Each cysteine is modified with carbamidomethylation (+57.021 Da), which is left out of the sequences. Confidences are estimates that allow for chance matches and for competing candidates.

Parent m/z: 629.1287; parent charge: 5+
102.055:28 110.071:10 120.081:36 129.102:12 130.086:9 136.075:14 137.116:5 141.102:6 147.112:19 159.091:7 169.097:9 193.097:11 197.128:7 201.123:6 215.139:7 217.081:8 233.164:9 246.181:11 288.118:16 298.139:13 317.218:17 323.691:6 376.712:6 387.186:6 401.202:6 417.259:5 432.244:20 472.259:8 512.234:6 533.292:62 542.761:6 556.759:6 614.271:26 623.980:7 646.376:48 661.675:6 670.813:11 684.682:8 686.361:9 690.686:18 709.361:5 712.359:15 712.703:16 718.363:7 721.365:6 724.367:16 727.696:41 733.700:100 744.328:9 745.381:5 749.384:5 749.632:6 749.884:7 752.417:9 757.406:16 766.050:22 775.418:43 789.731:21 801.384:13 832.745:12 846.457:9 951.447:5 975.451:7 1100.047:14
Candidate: FLRPGDDSSHDLM(+15.99)LLRLSEPAELTDAVK (99%)
Molecular formula: C136H221N37O46S
Bonds covered: 20 of 27
Protein's organism: Homo sapiens
Measured neutral mass: 3140.607 Da
Residues the ladder does not order: F1-R3, P4-D6, L14-R16
Assignments:
- y1 +K, 147.112
- y2 +V, 246.181
- y3 +A, 317.218
- y4 +D, 432.244
- y5 +T, 533.292
- y6 +L, 646.376
- y6++, 323.691
- y7 +E, 775.418
- y8 +A, 846.457
- y9++ +P, 472.259
- b3 +FLR, 417.259
- b6 +PGD, 686.361
- b7 +D, 801.384
- b7++, 401.202
- b9 +SS, 975.451
- b10++ +H, 556.759
- b11++ +D, 614.271
- b12++ +L, 670.813
- b13++ +M(+15.99), 744.328
- b16+++ +LLR, 623.980
- b17+++ +L, 661.675
- b18+++ +S, 690.686
- b19++ +E, 1100.047
- b19+++, 733.700
- b20+++ +P, 766.050
- b21+++ +A, 789.731
- b22+++ +E, 832.745
- y1-H2O, 129.102
- y1-NH3, 130.086
- y7-H2O, 757.406
- a2, 233.164
- internal-PA-CO, 141.102
- internal-PA, 169.097
- internal-LT-H2O, 197.128
- internal-LS, 201.123
- internal-LT, 215.139
- internal-SE, 217.081
- internal-TDA, 288.118
- internal-EPA, 298.139
- internal-TDAV, 387.186
- immonium E, 102.055
- immonium H, 110.071
- immonium F, 120.081

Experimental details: This sample is of Homo sapiens origin. Sample conditions: material: FFPE prostate tissue; extract: whole cell protein extract; method: super-SILAC spike-in, SAX fractionation, Q Exactive. enzyme=trypsin. Fragmentation | HCD.